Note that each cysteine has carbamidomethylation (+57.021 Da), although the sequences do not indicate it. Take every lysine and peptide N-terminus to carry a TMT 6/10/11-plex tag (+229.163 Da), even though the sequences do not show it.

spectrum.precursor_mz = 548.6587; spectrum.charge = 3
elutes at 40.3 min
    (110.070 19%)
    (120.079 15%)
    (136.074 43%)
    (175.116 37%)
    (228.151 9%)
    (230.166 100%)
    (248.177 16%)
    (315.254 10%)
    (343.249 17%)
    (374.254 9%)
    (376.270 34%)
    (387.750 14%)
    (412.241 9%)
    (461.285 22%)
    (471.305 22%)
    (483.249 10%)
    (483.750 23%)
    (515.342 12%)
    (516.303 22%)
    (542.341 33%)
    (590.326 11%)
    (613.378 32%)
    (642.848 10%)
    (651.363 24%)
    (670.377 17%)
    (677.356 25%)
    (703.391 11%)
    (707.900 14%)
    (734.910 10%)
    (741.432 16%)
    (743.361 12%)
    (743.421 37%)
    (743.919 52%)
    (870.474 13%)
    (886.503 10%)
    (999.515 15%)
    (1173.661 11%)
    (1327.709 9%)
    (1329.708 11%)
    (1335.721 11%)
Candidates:
- LQAAQEELKR	99%
Modified residues: only the fixed ones | Elemental formula: C66[13C]8H128N18[15N]2O21 | Calculated monoisotopic mass: 1642.9772 Da | Error: -13.9 ppm | Share of listed intensity explained: 48% | Bond coverage: 8 of 9 | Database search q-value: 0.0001 | Organism: Mus musculus
Fragment ions: 175.116 [y1] | 387.750 [y4^2] | 516.303 [y6^2] | 1173.661 [y8] | 651.363 [y9^2] | 343.249 [b1] | 471.305 [b2] | 542.341 [b3] | 613.378 [b4] | 741.432 [b5] | 870.474 [b6] | 999.515 [b7] | 515.342 [y2-17] | 886.503 [y5-17] | 642.848 [y9-17^2] | 315.254 [a1] | 230.166 [cleaved tag]

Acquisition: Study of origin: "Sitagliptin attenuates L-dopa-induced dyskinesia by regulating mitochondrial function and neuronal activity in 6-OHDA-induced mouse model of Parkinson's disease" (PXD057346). The sample was obtained from Mus musculus. Recorded for this sample: run type: fraction series; material: striatum; mixed conditions: vehicle + L-dopa and sitagliptin + L-dopa; fraction: fraction 01. The digestion used trypsin. MS instrument: Orbitrap Exploris 240 | fragmentation: HCD.